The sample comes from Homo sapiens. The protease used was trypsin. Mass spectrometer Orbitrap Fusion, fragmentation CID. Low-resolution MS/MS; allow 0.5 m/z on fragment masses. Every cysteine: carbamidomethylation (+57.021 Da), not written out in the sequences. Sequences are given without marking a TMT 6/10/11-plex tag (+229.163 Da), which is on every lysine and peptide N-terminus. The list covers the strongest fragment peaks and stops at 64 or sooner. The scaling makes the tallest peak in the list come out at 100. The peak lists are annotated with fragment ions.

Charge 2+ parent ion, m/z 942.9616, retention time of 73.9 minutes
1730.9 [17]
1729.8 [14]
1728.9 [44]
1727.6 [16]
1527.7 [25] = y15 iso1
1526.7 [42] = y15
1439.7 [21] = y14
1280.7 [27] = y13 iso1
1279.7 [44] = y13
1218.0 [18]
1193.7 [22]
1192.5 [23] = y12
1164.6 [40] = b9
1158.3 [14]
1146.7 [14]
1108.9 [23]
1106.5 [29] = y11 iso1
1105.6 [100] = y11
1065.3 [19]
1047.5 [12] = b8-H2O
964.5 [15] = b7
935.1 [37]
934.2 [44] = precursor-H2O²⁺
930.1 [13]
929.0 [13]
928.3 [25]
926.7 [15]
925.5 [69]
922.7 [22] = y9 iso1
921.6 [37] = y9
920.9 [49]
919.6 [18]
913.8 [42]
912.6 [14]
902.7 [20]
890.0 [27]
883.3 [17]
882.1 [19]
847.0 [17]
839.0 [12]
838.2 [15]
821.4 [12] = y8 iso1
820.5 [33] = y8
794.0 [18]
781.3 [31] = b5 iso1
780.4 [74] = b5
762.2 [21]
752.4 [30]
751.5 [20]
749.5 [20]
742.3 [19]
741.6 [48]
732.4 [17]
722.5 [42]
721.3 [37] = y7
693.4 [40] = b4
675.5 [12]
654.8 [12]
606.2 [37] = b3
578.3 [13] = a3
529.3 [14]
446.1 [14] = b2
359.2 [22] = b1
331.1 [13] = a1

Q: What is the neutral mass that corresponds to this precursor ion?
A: From (m/z − 1.00728) × 2 we get 1883.909 Da.

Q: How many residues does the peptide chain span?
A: Number of residues: 16.

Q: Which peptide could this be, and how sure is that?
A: ESCSSPSTVGSSLTTR (confidence 99%)